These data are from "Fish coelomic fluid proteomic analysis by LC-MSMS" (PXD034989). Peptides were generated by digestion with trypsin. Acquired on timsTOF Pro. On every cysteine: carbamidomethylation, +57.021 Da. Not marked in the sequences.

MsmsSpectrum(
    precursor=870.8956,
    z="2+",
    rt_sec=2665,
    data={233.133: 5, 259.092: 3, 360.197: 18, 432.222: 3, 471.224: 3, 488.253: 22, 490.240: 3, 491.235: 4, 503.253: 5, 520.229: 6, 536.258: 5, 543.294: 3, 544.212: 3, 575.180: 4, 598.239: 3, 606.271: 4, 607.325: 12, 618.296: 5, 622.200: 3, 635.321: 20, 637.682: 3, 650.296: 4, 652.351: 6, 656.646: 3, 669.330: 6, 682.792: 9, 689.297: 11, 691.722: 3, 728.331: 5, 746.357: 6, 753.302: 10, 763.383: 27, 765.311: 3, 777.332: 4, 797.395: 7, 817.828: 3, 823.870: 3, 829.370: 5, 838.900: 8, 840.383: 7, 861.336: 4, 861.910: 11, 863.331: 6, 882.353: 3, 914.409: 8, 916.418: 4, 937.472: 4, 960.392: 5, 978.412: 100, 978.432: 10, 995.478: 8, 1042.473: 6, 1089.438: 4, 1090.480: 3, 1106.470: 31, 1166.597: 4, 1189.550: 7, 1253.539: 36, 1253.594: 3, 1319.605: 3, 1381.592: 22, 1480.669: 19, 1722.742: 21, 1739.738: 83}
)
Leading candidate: M[Oxidation]IVQFQPQM[Oxidation]DGCVR
Confidence in the match: 0.99
Monoisotopic mass: 1739.7793 Da
Mass error: -1.5 ppm
Matched intensity: 57%
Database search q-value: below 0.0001
Neutral mass: 1739.777 Da
Order taken from the database: M1-I2, P7-Q8, G11-R14
Ions assigned: a2 at 233.13; b3 at 360.20; b4-NH3 at 471.22; b4 at 488.25; y4 at 491.24; y5 at 606.27; a5 at 607.33; b5-NH3 at 618.30; b5 at 635.32; y11-NH3^2 at 682.79; b6-NH3 at 746.36; y6 at 753.30; b6 at 763.38; parent-CH4SO^2 at 838.90; y8-CH4SO at 914.41; y8-H2O at 960.39; y8 at 978.41; y9-CH4SO at 1042.47; y9-NH3 at 1089.44; y9 at 1106.47; y10 at 1253.54; y11 at 1381.59; y12 at 1480.67